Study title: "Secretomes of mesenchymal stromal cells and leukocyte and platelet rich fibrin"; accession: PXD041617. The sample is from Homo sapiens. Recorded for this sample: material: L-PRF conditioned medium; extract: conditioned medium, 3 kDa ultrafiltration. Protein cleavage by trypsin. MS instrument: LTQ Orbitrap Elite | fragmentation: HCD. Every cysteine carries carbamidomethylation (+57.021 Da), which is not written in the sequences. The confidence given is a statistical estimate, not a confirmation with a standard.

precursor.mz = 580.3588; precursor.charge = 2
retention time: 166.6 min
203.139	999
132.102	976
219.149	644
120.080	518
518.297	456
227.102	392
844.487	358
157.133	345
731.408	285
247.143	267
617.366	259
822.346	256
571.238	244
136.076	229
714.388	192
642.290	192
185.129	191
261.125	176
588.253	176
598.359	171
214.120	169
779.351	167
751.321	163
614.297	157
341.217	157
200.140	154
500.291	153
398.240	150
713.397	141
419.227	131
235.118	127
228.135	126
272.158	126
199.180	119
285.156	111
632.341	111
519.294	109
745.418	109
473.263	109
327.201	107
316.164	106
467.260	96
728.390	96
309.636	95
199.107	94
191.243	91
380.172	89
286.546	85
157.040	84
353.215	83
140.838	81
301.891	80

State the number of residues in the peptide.
11 amino acid residues.

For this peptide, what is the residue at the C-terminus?
Residue: leucine or isoleucine (L/I).

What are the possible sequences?
VFSLAVNLIAI (firm)

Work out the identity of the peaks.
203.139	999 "y2"
132.102	976 "y1"
219.149	644 "a2"
120.080	518 "immonium F"
518.297	456 "b5"
227.102	392 "unknown"
844.487	358 "b8"
157.133	345 "unknown"
731.408	285 "b7"
247.143	267 "b2"
617.366	259 "b6"
822.346	256 "unknown"
571.238	244 "unknown"
136.076	229 "unknown"
714.388	192 "b7-NH3"
642.290	192 "unknown"
185.129	191 "y2-H2O"
261.125	176 "unknown"
588.253	176 "unknown"
598.359	171 "unknown"
214.120	169 "int(VN)"
779.351	167 "unknown"
751.321	163 "unknown"
614.297	157 "unknown"
341.217	157 "int(NLI)"
200.140	154 "int(NL-CO)"
500.291	153 "b5-H2O"
398.240	150 "int(LAVN)"
713.397	141 "b7-H2O"
419.227	131 "int(FSLA)"
235.118	127 "unknown"
228.135	126 "int(NL)"
272.158	126 "int(SLA)"
199.180	119 "unknown"
285.156	111 "int(AVN)"
632.341	111 "unknown"
519.294	109 "unknown"
745.418	109 "unknown"
473.263	109 "unknown"
327.201	107 "int(VNL)"
316.164	106 "b3-H2O"
467.260	96 "unknown"
728.390	96 "unknown"
309.636	95 "unknown"
199.107	94 "unknown"
191.243	91 "unknown"
380.172	89 "unknown"
286.546	85 "unknown"
157.040	84 "unknown"
353.215	83 "unknown"
140.838	81 "unknown"
301.891	80 "unknown"

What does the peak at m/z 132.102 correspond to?
The identity of the m/z 132.102 peak is y1: the last residue (I), charge 1+.